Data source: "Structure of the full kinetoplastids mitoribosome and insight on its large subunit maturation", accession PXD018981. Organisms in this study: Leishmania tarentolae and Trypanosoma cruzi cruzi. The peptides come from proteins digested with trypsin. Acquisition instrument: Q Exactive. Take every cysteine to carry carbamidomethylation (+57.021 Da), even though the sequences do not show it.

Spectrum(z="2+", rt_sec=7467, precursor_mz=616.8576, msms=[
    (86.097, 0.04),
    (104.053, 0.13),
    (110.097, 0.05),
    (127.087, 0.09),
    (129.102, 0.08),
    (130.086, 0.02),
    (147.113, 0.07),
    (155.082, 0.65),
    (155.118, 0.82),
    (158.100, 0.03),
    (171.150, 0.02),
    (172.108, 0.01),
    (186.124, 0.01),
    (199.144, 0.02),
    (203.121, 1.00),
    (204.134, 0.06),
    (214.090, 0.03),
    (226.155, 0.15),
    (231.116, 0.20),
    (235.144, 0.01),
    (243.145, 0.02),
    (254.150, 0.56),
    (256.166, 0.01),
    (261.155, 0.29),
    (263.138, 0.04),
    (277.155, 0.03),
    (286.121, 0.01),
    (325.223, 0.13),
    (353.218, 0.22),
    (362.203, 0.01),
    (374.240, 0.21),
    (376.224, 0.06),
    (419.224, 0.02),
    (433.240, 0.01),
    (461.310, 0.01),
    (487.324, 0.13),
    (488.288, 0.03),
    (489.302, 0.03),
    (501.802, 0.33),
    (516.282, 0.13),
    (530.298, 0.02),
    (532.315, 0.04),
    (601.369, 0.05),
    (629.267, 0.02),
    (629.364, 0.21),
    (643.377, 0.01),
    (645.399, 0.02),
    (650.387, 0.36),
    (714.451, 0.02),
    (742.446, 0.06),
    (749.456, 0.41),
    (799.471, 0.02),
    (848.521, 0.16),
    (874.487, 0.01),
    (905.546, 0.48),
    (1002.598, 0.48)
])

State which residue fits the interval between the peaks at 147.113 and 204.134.
For a gap of 57.021, the match is glycine (G), with residue mass 57.021.

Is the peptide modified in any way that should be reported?
No modification to report.

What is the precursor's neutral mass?
1231.701 Da, where the mass equals 2 times (m/z − 1.00728).

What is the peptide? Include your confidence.
1. VMPGVVYLIGGK | 99%

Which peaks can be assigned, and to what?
{"y1 +K": 147.113, "y2 +G": 204.134, "y3 +G": 261.155, "y4 +I": 374.240, "y5 +L": 487.324, "y6 +Y": 650.387, "y7 +V": 749.456, "y8 +V": 848.521, "y9 +G": 905.546, "y10 +P": 1002.598, "y10²⁺": 501.802, "b2 +VM": 231.116, "y1-H2O": 129.102, "y1-NH3": 130.086, "y2-H2O": 186.124, "y3-H2O": 243.145, "a2": 203.121, "int PG-CO": 127.087, "int PG": 155.082, "int VV-CO": 171.150, "int VV": 199.144, "int VY-CO": 235.144, "int PGV": 254.150, "int GVV": 256.166, "int VY": 263.138, "int YL": 277.155, "int MPG": 286.121, "int PGVV": 353.218, "int VYL": 376.224, "int PGVVY": 516.282, "int PGVVYL": 629.364, "immonium L/I": 86.097, "immonium M": 104.053}

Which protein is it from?
Uncharacterized protein (LtaPh_0801200, A0A640KAH6, Leishmania tarentolae), residues 79 to 90.

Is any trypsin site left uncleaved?
No, none.

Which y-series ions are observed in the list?
y1, y2, y3, y4, y5, y6, y7, y8, y9 and y10.